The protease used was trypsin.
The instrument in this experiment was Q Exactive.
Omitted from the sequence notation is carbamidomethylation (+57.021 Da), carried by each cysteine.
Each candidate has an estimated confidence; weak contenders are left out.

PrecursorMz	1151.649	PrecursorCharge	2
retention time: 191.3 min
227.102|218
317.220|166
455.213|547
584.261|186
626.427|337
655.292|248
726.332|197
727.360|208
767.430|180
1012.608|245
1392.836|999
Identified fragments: {"y3 +VAK": 317.220, "y6 +PIV": 626.427, "y10": 1012.608, "y14": 1392.836, "int(PE)": 227.102, "int(PELD)": 455.213, "int(PELDEA)": 655.292}
Putative peptide: LAPELDEAAPVLAGLSEPIVVAK [low, 60%]
Observed mass: 2301.283 Da